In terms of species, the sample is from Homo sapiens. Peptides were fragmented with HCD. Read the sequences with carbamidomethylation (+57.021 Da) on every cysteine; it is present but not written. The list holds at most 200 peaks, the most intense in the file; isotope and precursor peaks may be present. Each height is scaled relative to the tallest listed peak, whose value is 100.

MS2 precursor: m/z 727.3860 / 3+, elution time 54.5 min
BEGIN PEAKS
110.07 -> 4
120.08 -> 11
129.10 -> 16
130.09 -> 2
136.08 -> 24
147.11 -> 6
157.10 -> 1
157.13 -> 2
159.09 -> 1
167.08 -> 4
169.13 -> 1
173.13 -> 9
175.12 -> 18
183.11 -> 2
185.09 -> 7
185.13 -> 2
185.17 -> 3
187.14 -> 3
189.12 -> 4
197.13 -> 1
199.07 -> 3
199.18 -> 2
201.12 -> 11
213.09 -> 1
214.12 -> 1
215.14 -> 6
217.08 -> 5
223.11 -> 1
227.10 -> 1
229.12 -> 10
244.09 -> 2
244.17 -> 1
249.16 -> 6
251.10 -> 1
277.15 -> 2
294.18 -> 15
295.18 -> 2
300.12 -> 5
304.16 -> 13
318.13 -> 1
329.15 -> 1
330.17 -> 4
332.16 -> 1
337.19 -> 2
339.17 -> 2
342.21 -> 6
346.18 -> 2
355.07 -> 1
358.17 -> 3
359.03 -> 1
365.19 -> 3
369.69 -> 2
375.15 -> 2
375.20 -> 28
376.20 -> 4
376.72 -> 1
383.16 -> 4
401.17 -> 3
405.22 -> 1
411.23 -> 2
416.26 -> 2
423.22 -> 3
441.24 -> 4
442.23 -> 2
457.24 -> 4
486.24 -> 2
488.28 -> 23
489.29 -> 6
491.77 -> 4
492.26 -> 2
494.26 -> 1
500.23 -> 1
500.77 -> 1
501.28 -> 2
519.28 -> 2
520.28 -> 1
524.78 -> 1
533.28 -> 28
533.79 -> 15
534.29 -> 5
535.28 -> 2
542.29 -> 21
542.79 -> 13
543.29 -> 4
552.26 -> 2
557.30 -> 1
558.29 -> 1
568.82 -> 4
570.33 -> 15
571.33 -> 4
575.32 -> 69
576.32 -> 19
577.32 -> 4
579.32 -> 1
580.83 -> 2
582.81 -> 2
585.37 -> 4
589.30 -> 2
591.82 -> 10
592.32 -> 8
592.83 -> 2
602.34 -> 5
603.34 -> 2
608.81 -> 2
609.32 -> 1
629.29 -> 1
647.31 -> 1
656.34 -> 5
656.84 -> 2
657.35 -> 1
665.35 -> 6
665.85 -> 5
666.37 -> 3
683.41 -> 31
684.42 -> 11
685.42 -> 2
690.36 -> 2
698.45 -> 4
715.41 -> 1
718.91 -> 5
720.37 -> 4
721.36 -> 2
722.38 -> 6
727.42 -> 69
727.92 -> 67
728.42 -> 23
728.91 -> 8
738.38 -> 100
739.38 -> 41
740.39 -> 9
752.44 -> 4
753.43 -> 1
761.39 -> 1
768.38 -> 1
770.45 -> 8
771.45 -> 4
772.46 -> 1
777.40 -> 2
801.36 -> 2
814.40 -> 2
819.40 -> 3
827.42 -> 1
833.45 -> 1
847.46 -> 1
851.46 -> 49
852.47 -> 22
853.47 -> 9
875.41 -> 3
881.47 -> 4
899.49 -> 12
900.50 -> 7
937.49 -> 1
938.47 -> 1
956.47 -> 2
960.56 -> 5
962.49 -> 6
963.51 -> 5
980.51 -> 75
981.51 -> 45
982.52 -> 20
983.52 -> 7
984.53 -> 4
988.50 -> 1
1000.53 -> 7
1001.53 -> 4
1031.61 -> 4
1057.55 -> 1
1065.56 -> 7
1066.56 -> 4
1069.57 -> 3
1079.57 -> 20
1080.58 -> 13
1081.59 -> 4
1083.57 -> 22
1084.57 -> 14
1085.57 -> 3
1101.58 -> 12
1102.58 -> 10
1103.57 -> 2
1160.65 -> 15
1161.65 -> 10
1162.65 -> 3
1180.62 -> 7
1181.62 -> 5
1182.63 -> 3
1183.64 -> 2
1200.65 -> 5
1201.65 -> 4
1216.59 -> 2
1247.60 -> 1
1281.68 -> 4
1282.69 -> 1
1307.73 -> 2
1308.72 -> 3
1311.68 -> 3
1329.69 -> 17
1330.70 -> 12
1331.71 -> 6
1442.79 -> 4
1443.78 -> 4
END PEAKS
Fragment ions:
Imm-Y	136.08
LA-28 internal	157.13
IS-28 internal	173.13
y1	175.12
IS-18 internal	183.11
LA internal	185.13
SE-18 internal	199.07
IS internal	201.12
NV internal	214.12
SE internal	217.08
YS-28 internal	223.11
DL internal	229.12
YS internal	251.10
b5-17^2	277.15
SET-18 internal	300.12
y2	304.16
SET internal	318.13
NVD internal	329.15
ISE internal	330.17
y3-17	358.17
y6^2	369.69
y3	375.20
y3 isotope	376.20
b7-18^2	376.72
b8-18^2	441.24
NVDL internal	442.23
b4	457.24
y4	488.28
y4 isotope	489.29
b9-18^2	491.77
b9-18^2 isotope	492.26
b9^2	500.77
b10-18^2	542.29
b10-18^2 isotope	542.79
b10-18^2 2nd isotope	543.29
y5-18	557.30
y5-17	558.29
b5	570.33
b5 isotope	571.33
y5	575.32
y5 isotope	576.32
y5 2nd isotope	577.32
b11-18^2	591.82
b11-18^2 isotope	592.32
b11-18^2 2nd isotope	592.83
b12-18^2	656.34
b12^2	665.35
b12^2 isotope	665.85
b6	683.41
b6 isotope	684.42
b6 2nd isotope	685.42
y6-18	720.37
y6-17	721.36
y6	738.38
y6 isotope	739.38
y6 2nd isotope	740.39
b7-18	752.44
b7-18 isotope	753.43
b7	770.45
b7 isotope	771.45
b7 2nd isotope	772.46
y7-18	833.45
y7	851.46
y7 isotope	852.47
y7 2nd isotope	853.47
b8-18	881.47
b8	899.49
y8-18	962.49
y8-18 isotope	963.51
y8	980.51
y8 isotope	981.51
y8 2nd isotope	982.52
y8 3rd isotope	983.52
b9	1000.53
b9 isotope	1001.53
y9	1079.57
y9 isotope	1080.58
y9 2nd isotope	1081.59
b10-18	1083.57
b10-18 isotope	1084.57
b10-18 2nd isotope	1085.57
b10	1101.58
b10 isotope	1102.58
y10	1180.62
y10 isotope	1181.62
b11	1200.65
b11 isotope	1201.65
y11	1281.68
y11 isotope	1282.69
b12-18	1311.68
b12	1329.69
b12 isotope	1330.70
b12 2nd isotope	1331.71
Suggested sequence: KNVDLISETTVELYSLAER (confidence 99%)
PTMs: none
Molecular formula: C95H158N24O34
Theoretical neutral mass: 2179.1372 Da
Mass error: -0.5 ppm
Matched intensity: 66%
From protein: Protein kinase C theta type (PRKCQ, Q04759)
Residues: 77-95